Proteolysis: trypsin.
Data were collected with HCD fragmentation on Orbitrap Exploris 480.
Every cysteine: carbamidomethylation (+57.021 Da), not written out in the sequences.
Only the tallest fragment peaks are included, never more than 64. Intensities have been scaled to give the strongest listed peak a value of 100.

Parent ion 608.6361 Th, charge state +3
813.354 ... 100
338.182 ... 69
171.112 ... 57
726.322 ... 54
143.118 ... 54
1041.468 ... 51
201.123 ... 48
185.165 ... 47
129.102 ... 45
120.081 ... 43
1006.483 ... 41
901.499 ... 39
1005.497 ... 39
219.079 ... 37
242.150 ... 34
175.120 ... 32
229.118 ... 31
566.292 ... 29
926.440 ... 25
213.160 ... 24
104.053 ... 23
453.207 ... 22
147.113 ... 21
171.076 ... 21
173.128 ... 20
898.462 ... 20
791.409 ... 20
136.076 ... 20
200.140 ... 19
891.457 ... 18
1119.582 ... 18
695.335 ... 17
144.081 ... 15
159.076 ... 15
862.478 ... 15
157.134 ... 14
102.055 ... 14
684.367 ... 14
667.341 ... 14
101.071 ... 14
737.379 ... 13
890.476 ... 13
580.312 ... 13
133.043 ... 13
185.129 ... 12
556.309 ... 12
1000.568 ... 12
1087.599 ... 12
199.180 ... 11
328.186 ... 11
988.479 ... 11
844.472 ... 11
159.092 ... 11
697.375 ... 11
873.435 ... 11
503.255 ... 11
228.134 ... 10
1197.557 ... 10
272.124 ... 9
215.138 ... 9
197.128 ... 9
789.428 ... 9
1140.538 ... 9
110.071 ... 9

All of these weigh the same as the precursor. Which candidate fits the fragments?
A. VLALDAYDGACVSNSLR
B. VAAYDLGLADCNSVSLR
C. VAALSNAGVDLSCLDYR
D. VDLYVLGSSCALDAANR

Pick C, VAALSNAGVDLSCLDYR.

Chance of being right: 0.99
Peak identities:
| m/z | ion |
|---|---|
| 175.120 | y1 |
| 338.182 | y2 |
| 453.207 | y3 |
| 566.292 | y4 |
| 726.322 | y5 |
| 813.354 | y6 |
| 926.440 | y7 |
| 1041.468 | y8 |
| 1140.538 | y9 |
| 1197.557 | y10 |
| 171.112 | b2 |
| 242.150 | b3 |
| 556.309 | b6 |
| 684.367 | b8 |
| 898.462 | b10 |
| 667.341 | b8-NH3 |
| 143.118 | a2 |
| 157.134 | internal AL-CO |
| 173.128 | internal LS-CO |
| 185.129 | internal AL |
| 201.123 | internal LS |
| 228.134 | internal AGV |
| 229.118 | internal DL |
| 272.124 | internal GVD |
| 328.186 | internal VDL |
| 133.043 | immonium C(cam) |
| 136.076 | immonium Y |